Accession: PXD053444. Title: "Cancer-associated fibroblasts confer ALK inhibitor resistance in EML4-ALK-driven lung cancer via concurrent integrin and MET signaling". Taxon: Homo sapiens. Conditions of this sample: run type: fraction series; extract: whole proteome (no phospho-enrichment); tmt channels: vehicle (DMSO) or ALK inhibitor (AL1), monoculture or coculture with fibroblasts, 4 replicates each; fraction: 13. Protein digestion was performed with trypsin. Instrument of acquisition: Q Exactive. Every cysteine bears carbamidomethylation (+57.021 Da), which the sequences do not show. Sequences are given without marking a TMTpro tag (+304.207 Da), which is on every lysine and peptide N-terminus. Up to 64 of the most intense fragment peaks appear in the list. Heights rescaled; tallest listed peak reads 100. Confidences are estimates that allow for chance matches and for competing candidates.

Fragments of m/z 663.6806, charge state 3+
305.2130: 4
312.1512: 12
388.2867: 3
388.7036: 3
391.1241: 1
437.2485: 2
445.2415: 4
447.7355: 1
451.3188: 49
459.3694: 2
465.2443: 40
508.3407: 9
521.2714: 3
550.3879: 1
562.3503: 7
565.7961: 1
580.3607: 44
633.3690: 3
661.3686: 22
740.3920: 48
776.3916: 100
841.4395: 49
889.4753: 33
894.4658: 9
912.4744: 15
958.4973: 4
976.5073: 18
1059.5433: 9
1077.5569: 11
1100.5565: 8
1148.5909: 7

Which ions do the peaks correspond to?
451.3188 y1+ +K, 580.3607 y2+ +E, 740.3920 y3+ +C, 841.4395 y4+ +T, 912.4744 y5+ +A, 1100.5565 y7+ +ST, 465.2443 b1+ +C, 661.3686 b3+ +PV, 776.3916 b4+ +D, 889.4753 b5+ +L, 976.5073 b6+ +S, 1077.5569 b7+ +T, 1148.5909 b8+ +A, 562.3503 y2-H2O+, 894.4658 y5-H2O+, 447.7355 y5-H2O++, 958.4973 b6-H2O+, 1059.5433 b7-H2O+, 437.2485 a1+, 633.3690 a3+, 391.1241 int TCE, 305.2130 intact tag

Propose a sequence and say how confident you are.
CPVDLSTATCEK
Estimated probability: 0.99

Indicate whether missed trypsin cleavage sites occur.
No missed sites.

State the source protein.
Integrin alpha-2 (ITGA2, P17301), residues 83 to 94.